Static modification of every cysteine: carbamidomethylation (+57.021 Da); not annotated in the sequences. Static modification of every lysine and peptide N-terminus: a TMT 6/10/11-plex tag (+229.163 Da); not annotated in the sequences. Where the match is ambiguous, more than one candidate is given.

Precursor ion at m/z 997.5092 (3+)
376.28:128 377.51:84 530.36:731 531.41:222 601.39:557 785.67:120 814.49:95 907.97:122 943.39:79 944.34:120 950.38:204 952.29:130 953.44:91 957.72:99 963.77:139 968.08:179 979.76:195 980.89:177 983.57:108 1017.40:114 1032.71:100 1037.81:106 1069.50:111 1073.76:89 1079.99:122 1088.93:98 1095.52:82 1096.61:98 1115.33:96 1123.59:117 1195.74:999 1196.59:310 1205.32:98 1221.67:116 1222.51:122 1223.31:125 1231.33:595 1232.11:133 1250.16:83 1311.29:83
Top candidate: EEM(+15.99)SQLTGQNSGDVNVEINVAPGK [weak]
Measured neutral mass: 2989.506 Da
Fragment annotation:
y1 376.28
y3 530.36
y4 601.39
b16²⁺ 968.08
b17²⁺ 1032.71
b18²⁺ 1088.93
b20²⁺ 1195.74
b21²⁺ 1231.33
b18-H2O²⁺ 1079.99
y6 or y14²⁺ 814.49
y3 isotope 531.41

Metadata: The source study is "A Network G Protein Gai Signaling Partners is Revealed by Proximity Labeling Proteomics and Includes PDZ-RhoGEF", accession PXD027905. Sample origin: Homo sapiens. Proteins were cut into peptides with trypsin. The peptide ions were fragmented by CID; the mass spectrometer was Orbitrap Fusion. Expect fragment mass errors of up to 0.5 m/z.